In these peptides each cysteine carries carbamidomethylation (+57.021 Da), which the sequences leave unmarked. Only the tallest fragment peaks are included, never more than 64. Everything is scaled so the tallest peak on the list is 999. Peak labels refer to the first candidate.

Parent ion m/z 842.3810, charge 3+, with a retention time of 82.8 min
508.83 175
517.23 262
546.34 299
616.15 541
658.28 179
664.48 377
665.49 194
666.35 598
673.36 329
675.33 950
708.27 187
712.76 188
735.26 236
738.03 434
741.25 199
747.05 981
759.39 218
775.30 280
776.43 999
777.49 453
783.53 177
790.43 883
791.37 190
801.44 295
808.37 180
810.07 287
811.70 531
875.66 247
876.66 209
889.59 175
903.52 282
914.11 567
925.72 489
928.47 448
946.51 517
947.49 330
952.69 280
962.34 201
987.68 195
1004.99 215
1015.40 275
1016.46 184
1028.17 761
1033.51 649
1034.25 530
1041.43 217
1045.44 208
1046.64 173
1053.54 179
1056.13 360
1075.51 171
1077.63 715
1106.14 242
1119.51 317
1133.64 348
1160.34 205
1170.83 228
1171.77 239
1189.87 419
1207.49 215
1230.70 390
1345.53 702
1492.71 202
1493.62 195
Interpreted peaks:
mz,ion
776.43,y7
747.05,b13(2+)
675.33,y6
790.43,b14(2+)
1345.53,b12
1033.51,y10
666.35,b6
616.15,b11(2+)
1034.25,y19(2+)
946.51,y9
777.49,y7 iso1
738.03,b13-H2O(2+)
1189.87,b22(2+)
664.48,b12-H2O(2+)
1133.64,b21(2+)
947.49,y9 iso1
673.36,b12(2+)
546.34,y5
801.44,a7
810.07,b15-H2O(2+)
875.66,b16(2+)
759.39,y7-NH3
1045.44,b9
1492.71,b13
741.25,y14(2+)
1493.62,b13 iso1
889.59,y8
1046.64,b9 iso1
Assignment: [+27.9949]-MGIQHAYSENADFSGLTEDNGLK
Conf.: low
Alternatives: none in contention

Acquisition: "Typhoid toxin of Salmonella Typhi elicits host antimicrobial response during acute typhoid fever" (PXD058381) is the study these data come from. Species of origin: Homo sapiens. Sample details: material: blood plasma, immunodepleted of 14 abundant proteins. Enzymatic digestion was performed using trypsin. For these measurements the instrument was LTQ Orbitrap Elite and fragmentation was done by CID. Fragment masses are of low resolution, good to about 0.5 m/z.